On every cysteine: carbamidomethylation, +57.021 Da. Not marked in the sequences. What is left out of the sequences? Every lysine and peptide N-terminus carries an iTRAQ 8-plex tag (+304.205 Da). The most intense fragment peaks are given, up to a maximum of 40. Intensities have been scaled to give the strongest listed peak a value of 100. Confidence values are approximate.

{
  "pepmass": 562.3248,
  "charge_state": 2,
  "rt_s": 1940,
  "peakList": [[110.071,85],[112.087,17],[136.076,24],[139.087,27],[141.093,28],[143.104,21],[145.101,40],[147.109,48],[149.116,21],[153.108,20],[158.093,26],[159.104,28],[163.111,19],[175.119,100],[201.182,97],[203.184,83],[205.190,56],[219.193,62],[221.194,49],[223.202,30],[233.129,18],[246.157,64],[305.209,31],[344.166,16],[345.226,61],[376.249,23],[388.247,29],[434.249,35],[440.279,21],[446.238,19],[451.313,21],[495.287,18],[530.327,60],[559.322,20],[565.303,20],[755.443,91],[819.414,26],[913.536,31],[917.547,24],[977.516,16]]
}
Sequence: M(ox)LLAEAR
Posterior probability: 98%
Not ruled out: -
Modifications: oxidation on M1
Molecular formula: C41[13C]7H86N13[15N]O14S
Calculated mass: 1122.6374 Da
Precursor mass error: -2.1 ppm
Matched intensity: 20%
Backbone bonds with an ion: 4 of 6
Stretches of unproven order: M1-L2, A4-E5
Annotated peaks:
- 175.119: y1
- 246.157: y2
- 446.238: y4
- 559.322: y5
- 158.093: y1-NH3
- 530.327: precursor-CH4SO(2+)
- 112.087: R-NH3 immonium

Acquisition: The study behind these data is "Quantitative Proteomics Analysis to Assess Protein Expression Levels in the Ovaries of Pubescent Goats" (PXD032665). Taxon: Capra hircus. Ovarian proteins extracted, trypsin digested, iTRAQ labelled and pooled; Easy-nLC 1200 C18 nano-LC (60 min gradient) coupled to Orbitrap Exploris 480, nano-ESI positive, data-dependent acquisition with HCD. Sample conditions: strain: Anhui white goat; material: ovary; itraq mix: prepubertal and pubertal ovaries. The proteins were cleaved with trypsin.